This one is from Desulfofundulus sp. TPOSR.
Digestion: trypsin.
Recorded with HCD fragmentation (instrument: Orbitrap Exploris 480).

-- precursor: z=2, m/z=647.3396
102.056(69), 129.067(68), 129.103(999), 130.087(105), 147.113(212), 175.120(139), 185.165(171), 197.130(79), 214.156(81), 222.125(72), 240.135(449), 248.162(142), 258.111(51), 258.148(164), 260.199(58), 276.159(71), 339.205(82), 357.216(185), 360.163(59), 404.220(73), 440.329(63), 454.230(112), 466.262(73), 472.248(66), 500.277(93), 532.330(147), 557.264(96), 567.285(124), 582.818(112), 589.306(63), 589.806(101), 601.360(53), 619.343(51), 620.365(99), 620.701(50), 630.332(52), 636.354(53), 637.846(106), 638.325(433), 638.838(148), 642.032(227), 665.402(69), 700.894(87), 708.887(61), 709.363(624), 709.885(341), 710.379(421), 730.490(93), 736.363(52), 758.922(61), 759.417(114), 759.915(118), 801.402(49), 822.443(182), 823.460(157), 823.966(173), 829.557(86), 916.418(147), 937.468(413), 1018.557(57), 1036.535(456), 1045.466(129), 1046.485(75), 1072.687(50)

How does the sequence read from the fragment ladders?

The precursor sits at m/z 647.3396 with charge 2+, so the neutral mass is 1292.665 Da.

From the C-terminus, the y series, with water plus one proton (19.018) as its origin:
y1 147.113: +128.095 = K
y2 276.159: +129.046 = E
y3 404.220: +128.061 = Q
y4 567.285: +163.065 = Y
y5 638.325: +71.040 = A
y6 709.363: +71.038 = A
y7 822.443: +113.080 = L/I
y8 937.468: +115.025 = D
y9 1036.535: +99.067 = V
Delta mass, final y ion to intact peptide (MH+): 257.14 = a gap that may be E + K, or R + T (this step gives no order)

Reading from the N-terminal end, the b series starts at a proton (1.007):
b2 258.148: +257.141 = a gap that may be E + K, or R + T (this step gives no order)
b3 357.216: +99.068 = V
b4 472.248: +115.032 = D

So far the sequence reads <gap 257.141>VDLAAYQEK, with masses in place of the unread parts. Any L could be I.

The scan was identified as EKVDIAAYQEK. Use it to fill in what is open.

257.141 Da is EK, whose residues add up to 257.138.
The peptide's calculated mass is 1292.661 Da.

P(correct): 99%
Fragment annotation: 102.056 a1, 129.103 y1-18, 130.087 y1-17, 147.113 y1, 240.135 b2-18, 258.111 int. QE, 258.148 b2, 276.159 y2, 339.205 b3-18, 357.216 b3, 404.220 y3, 454.230 b4-18, 472.248 b4, 567.285 y4, 582.818 y10(2+), 638.325 y5, 638.838 precursor-17(2+), 709.363 y6, 710.379 b7-17, 822.443 y7, 937.468 y8, 1036.535 y9